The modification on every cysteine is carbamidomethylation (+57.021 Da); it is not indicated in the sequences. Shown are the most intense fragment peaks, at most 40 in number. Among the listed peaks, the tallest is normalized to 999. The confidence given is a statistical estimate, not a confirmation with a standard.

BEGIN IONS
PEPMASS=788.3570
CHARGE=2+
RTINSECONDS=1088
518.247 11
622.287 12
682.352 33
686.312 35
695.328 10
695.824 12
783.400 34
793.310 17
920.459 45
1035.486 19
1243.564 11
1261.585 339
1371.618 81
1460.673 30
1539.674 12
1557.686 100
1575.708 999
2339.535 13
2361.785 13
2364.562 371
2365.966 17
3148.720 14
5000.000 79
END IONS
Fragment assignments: y6 (682.352), y7 +T (783.400), y8 +H (920.459), y9 +D (1035.486), y9++ (518.247), y11 +PE (1261.585), y12++ +Q (695.328), y13 +A (1460.673), b7 (793.310), y11-H2O (1243.564), y11-H2O++ (622.287), y12-H2O (1371.618), y12-H2O++ (686.312), precursor (1575.708), y12++ M+1 (695.824)
Assignment: DAQPEDHTGTYSVR
Est. probability: 99%
Lower-ranked matches: n/a
Formula: C65H98N20O26; Calculated mass: 1574.6961 Da; Intensity explained: 73%; Measured neutral mass: 1574.699 Da

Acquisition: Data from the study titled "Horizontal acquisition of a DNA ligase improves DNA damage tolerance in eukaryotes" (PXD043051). The biological material was derived from Adineta vaga. Conditions of this sample: material: whole animal soluble protein extract. Peptides were produced with trypsin as the protease. MS instrument: timsTOF Pro.